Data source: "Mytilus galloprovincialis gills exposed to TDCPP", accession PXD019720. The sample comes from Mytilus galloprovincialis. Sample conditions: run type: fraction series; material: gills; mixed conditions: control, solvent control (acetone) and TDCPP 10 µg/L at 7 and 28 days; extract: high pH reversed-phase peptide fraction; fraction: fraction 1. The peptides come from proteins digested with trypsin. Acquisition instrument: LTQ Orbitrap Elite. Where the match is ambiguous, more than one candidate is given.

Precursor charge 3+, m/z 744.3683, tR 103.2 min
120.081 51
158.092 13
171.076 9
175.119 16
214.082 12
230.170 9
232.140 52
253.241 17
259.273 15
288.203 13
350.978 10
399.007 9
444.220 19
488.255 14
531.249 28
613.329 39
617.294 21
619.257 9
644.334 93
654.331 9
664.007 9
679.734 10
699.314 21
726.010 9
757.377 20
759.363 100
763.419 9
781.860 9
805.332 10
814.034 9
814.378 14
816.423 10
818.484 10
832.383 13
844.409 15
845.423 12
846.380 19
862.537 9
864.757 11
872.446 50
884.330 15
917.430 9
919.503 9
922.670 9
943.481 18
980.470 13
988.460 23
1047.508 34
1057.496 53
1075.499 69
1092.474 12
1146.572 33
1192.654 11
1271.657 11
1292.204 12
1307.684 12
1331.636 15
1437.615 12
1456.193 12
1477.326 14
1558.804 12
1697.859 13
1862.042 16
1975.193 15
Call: IRDLDGSSSGSVNAIDLSPDGR (confidence 99%)
Modifications: none | Monoisotopic mass: 2230.0826 Da | Mass error: +0.2 ppm | Bonds covered: 13 of 21 | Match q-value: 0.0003 | Observed mass: 2230.083 Da | Order not fixed by the main ion series: I1-D5, G6-S7, S9-G10, V12-N13, P19-D20
Assigned peaks:
120.081 51 none
158.092 13 y1-NH3+
171.076 9 none
175.119 16 y1+
214.082 12 none
230.170 9 none
232.140 52 y2+
253.241 17 none
259.273 15 none
288.203 13 none
350.978 10 none
399.007 9 none
444.220 19 y4+
488.255 14 none
531.249 28 y5+
613.329 39 b5+
617.294 21 none
619.257 9 none
644.334 93 y6+
654.331 9 none
664.007 9 none
679.734 10 none
699.314 21 none
726.010 9 none
757.377 20 b7+
759.363 100 y7+
763.419 9 none
781.860 9 none
805.332 10 none
814.034 9 none
814.378 14 none
816.423 10 a8+
818.484 10 none
832.383 13 none
844.409 15 b8+
845.423 12 none
846.380 19 none
862.537 9 none
864.757 11 none
872.446 50 y8+
884.330 15 none
917.430 9 none
919.503 9 none
922.670 9 none
943.481 18 y9+
980.470 13 none
988.460 23 b10+
1047.508 34 a11+
1057.496 53 b11-H2O+
1075.499 69 b11+
1092.474 12 none
1146.572 33 none
1192.654 11 none
1271.657 11 none
1292.204 12 none
1307.684 12 none
1331.636 15 none
1437.615 12 none
1456.193 12 none
1477.326 14 none
1558.804 12 none
1697.859 13 none
1862.042 16 none
1975.193 15 none